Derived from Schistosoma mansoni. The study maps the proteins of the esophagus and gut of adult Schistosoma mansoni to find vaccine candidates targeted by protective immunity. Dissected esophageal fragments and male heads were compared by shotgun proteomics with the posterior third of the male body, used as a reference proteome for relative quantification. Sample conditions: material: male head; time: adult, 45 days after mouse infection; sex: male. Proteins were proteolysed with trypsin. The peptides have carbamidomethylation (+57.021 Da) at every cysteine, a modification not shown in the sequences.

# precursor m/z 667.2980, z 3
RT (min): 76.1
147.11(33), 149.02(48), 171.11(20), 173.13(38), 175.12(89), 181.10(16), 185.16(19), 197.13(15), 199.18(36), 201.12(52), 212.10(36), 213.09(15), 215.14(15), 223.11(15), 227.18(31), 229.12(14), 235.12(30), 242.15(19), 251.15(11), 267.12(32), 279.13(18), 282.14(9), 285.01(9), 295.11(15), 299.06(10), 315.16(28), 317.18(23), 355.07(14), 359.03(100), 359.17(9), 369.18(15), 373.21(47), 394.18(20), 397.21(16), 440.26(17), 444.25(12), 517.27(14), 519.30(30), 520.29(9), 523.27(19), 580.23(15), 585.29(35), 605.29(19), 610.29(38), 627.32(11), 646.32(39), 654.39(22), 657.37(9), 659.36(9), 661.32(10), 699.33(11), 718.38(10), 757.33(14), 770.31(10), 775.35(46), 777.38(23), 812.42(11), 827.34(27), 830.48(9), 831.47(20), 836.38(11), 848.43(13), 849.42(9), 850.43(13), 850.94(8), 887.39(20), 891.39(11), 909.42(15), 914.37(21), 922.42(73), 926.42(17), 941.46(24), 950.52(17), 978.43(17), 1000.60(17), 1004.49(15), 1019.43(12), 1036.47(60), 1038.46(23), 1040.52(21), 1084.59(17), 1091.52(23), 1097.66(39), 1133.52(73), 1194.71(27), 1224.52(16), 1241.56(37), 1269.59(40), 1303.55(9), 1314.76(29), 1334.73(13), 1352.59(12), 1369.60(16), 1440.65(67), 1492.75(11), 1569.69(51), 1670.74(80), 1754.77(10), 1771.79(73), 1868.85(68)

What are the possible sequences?
1) MPTTEAQWEEYDSTRR (prob. 0.99)

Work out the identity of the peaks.
175.12 [y1], 1670.74 [y13], 1771.79 [y14], 1868.85 [y15], 1440.65 [y11], 1569.69 [y12], 1241.56 [y9], 519.30 [y4], 1038.46 [y8-NH3], 1369.60 [y10], 1224.52 [y9-NH3], 909.42 [y7-NH3], 1352.59 [y10-NH3], 251.15 [y4-H2O^2], 1754.77 [y14-NH3]
Probable co-eluting peptide: M(+15.99)FVELNPDPEK/2 at m/z 667.82, with 147.11 [y1], 295.11 [b2], 373.21 [y3], 394.18 [b3], 585.29 [y5], 699.33 [y6], 941.46 [y8], 1040.52 [y9]